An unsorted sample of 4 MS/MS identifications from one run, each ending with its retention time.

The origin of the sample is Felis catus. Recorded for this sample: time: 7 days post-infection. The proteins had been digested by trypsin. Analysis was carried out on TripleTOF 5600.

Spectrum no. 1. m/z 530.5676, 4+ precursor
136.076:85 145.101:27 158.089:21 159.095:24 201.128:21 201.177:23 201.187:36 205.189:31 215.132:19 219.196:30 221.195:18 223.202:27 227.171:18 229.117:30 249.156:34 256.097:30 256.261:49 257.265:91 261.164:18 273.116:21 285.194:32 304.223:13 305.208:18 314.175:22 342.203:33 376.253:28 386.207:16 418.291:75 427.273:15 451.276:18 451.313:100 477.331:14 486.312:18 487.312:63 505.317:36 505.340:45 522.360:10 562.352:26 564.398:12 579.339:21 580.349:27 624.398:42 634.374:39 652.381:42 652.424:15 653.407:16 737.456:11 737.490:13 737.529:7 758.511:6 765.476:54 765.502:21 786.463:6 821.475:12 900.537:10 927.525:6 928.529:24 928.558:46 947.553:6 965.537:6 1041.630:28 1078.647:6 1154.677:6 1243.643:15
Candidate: [iTRAQ8plex]-LSFLYLITGNLEK[iTRAQ8plex]
ID confidence: very strong, 99%
Assignments:
136.076  immonium Y
273.116  int(TGN)
305.208  whole tag
418.291  b(1)
451.313  y(1)
477.331  a(2)
487.312  b(2)-H2O
505.317  b(2)
562.352  y(2)-H2O
580.349  y(2)
624.398  a(3)
634.374  b(3)-H2O
652.381  b(3)
765.476  b(4)
900.537  a(5)
928.558  b(5)
947.553  y(6)-H2O
965.537  y(6)
1041.630  b(6)
1078.647  y(7)
RT: 53.8 min

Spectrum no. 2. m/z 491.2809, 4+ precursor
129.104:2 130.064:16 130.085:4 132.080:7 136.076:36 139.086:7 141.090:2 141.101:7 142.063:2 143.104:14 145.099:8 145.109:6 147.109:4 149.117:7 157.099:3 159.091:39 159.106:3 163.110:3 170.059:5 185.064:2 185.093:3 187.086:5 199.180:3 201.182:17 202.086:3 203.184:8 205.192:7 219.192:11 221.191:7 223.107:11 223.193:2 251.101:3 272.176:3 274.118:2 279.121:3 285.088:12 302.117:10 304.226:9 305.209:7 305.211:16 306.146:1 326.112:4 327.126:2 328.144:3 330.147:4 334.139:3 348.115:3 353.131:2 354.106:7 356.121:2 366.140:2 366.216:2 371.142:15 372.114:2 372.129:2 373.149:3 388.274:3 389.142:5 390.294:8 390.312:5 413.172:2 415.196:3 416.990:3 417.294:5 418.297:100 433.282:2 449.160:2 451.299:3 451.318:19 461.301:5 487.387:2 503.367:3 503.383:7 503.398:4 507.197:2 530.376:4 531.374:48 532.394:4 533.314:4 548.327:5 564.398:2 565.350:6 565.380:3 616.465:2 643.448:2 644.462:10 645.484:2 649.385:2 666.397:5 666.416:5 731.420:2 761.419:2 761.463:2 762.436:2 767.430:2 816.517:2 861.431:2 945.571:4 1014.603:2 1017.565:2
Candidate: [iTRAQ8plex]-LIIWDSYTTNK[iTRAQ8plex]
ID confidence: very strong, 99%
Assignments:
136.076  immonium Y
159.091  immonium W
223.107  int(SY-CO)
251.101  int(SY)
305.211  whole tag
389.142  int(WDS)
415.196  int(IWD)
418.297  b(1)
451.318  y(1)
503.383  a(2)
531.374  b(2)
548.327  y(2)-NH3
565.350  y(2)
616.465  a(3)
644.462  b(3)
649.385  y(3)-NH3
666.416  y(3)
945.571  b(5)
1014.603  b(6)-H2O
1017.565  y(6)
RT: 43.9 min

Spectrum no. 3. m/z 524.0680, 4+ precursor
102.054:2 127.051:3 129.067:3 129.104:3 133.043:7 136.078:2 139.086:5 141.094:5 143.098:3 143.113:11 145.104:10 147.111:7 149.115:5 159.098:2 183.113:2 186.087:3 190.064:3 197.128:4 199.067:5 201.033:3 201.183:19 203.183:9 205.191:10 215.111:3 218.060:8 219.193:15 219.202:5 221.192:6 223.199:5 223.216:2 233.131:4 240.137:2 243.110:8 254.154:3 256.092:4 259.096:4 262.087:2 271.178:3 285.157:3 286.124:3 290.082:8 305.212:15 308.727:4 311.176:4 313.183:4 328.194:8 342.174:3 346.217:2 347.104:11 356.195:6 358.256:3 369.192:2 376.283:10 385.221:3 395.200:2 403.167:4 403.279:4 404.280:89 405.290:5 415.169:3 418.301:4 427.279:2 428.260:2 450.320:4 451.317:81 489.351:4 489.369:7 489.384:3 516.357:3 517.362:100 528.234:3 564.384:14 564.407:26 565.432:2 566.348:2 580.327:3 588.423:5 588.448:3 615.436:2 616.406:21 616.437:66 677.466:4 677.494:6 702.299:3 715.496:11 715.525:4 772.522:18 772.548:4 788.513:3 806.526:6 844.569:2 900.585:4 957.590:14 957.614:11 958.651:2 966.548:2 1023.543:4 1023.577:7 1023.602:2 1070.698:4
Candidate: [iTRAQ8plex]-VLVVGAGGIGC[Carbamidomethyl]ELLK[iTRAQ8plex]
ID confidence: very strong, 99%
Assignments:
102.054  immonium E
129.067  int(GA)
133.043  immonium C(cam)
186.087  int(GAG)
190.064  int(GC[Carbamidomethyl]-CO)
218.060  int(GC[Carbamidomethyl])
243.110  int(GAGG)
262.087  int(C[Carbamidomethyl]E-CO)
285.157  int(VGAG)
290.082  int(C[Carbamidomethyl]E)
305.212  whole tag
347.104  int(GC[Carbamidomethyl]E)
376.283  a(1)
403.167  int(C[Carbamidomethyl]EL)
404.280  b(1)
451.317  y(1)
489.369  a(2)
517.362  b(2)
564.407  y(2)
588.448  a(3)
616.437  b(3)
677.494  y(3)
715.496  b(4)
772.522  b(5)
788.513  y(4)-H2O
806.526  y(4)
900.585  b(7)
957.614  b(8)
966.548  y(5)
1023.577  y(6)
1070.698  b(9)
RT: 45.0 min

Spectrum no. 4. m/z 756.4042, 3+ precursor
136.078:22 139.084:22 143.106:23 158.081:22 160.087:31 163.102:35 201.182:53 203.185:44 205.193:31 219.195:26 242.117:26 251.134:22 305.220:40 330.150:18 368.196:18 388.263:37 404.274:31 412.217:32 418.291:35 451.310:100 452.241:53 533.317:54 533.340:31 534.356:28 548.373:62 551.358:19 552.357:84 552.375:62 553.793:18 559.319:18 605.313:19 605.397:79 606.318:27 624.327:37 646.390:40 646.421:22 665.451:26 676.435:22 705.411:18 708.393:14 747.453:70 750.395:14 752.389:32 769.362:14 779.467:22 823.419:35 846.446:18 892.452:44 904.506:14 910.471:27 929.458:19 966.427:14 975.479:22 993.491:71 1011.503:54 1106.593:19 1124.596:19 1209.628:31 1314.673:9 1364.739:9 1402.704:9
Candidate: [iTRAQ8plex]-M[Oxidation]ATQASTLYSNNITK[iTRAQ8plex]
ID confidence: very strong, 99%
Assignments:
136.078  immonium Y
451.310  y(1)
452.241  b(1)
534.356  y(2)-H2O
552.357  y(2)
606.318  b(3)-H2O
624.327  b(3)
665.451  y(3)
750.395  precursor-H2O³⁺
752.389  b(4)
823.419  b(5)
892.452  b(6)-H2O
910.471  b(6)
993.491  b(7)-H2O
1011.503  b(7)
1106.593  b(8)-H2O
1124.596  b(8)
RT: 27.3 min